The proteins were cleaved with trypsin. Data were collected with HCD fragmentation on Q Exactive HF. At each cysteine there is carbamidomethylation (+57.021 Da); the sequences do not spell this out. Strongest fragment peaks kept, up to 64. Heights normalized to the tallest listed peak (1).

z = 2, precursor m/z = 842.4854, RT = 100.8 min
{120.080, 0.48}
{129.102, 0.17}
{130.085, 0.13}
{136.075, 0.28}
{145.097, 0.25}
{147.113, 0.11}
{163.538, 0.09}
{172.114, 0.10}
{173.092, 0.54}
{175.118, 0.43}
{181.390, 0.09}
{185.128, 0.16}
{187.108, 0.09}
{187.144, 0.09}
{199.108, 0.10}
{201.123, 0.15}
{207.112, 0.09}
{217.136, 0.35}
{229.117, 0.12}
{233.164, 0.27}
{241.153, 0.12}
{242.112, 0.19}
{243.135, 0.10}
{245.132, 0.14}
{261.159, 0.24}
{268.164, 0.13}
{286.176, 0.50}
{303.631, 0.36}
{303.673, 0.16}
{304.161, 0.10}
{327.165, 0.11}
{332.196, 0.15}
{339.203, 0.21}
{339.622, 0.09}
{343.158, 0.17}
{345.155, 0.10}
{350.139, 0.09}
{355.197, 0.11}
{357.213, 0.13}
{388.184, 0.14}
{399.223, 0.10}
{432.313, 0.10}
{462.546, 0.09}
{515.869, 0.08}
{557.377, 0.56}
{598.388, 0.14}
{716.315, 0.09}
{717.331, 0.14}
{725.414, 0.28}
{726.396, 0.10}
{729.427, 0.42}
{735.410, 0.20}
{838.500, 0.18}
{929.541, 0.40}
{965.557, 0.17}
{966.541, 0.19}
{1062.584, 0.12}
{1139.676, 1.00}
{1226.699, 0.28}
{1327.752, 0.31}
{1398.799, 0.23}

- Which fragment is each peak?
  175.118: y1 +R, 557.377: y5, 729.427: y7 +GD, 929.541: y9 +TV, 1139.676: y11 +PI, 1226.699: y12 +S, 1327.752: y13 +T, 1398.799: y14 +A, 173.092: b2 +TA, 286.176: b3 +L, 357.213: b4 +A, 268.164: b3-H2O, 339.203: b4-H2O, 145.097: a2, 185.128: internal-AL, 201.123: internal-TV, 229.117: internal-DL, 343.158: internal-GDLG, 399.223: internal-TSPI

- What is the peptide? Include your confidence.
  TALATSPITVGDLGIVR - high

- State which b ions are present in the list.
  b2, b3 and b4.

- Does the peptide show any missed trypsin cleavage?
  None.

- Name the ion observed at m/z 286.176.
  mz=286.176; ion=b3; description=the first 3 residues (TAL), charge 1+

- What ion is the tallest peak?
  It is y11 at m/z 1139.676: the last 11 residues (PITVGDLGIVR), charge 1+.